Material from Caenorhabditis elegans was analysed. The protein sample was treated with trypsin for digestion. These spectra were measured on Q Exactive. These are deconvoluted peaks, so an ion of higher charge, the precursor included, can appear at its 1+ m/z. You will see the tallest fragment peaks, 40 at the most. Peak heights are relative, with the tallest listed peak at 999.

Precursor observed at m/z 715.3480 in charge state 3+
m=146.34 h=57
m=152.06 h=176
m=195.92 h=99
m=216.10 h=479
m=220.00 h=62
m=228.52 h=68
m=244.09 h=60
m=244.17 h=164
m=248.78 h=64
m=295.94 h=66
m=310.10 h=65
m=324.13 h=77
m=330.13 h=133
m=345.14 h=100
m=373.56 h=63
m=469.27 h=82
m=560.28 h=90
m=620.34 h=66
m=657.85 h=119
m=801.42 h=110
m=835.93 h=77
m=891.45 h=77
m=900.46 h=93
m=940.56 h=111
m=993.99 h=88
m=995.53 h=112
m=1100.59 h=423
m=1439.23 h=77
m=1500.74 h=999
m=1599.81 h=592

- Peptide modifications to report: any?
  Yes, the peptide carries carbamidomethylation on C11.

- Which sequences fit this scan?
  TNEEAVGEDVC[+57.0215]TTIRPQPK (confident)

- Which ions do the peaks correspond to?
  y13 = 1500.74; y14 = 1599.81; b2 = 216.10; y9 = 1100.59; y2 = 244.17; internal-EEA = 330.13; y11^2+ = 657.85; y8 = 940.56; b3 = 345.14; y16^2+ = 900.46; y4 = 469.27; y15^2+ = 835.93; y16-H2O^2+ = 891.45; internal-NE = 244.09

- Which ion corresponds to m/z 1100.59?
  The peak at m/z 1100.59 comes from y9, that is, the last 9 residues (CTTIRPQPK), charge 1+.